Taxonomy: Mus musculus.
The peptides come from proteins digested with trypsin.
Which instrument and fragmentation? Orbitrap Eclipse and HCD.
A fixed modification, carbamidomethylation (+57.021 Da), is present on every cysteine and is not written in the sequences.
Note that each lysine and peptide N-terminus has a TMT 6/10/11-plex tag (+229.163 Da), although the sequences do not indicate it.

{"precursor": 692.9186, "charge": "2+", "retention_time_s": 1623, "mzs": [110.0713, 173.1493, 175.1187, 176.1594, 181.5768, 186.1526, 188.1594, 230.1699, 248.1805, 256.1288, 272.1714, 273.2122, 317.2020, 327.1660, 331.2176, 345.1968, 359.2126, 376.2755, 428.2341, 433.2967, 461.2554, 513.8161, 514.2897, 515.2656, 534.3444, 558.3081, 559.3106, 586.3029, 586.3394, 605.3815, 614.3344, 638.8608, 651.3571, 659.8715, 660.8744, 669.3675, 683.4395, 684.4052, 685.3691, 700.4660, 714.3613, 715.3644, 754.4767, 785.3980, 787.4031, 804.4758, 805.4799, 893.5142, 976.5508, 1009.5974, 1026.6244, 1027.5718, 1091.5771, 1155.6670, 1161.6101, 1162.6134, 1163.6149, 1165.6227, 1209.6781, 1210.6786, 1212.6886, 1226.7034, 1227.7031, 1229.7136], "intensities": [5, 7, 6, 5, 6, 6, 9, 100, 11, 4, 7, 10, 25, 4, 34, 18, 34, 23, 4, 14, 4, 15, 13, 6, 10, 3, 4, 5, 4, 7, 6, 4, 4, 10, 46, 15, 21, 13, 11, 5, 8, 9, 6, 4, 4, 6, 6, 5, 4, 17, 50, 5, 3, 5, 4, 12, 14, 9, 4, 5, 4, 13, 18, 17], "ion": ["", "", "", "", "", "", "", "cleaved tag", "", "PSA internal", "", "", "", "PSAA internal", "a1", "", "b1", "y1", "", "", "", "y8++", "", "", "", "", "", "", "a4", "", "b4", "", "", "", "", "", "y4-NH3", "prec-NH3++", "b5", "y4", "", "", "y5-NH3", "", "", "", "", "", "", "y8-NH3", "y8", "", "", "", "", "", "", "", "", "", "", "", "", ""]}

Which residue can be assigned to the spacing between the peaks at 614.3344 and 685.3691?
Observed difference: 71.0347. Matching residue: alanine (A). Residue mass: 71.0371.

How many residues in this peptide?
The peptide is 9 residues long.

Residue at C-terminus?
K, that is, lysine.

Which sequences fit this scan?
EPSAAPARK
Confidence in the match: firm

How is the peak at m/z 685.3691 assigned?
The peak at m/z 685.3691 is the ion b5, which here means the first 5 residues (EPSAA), charge 1+.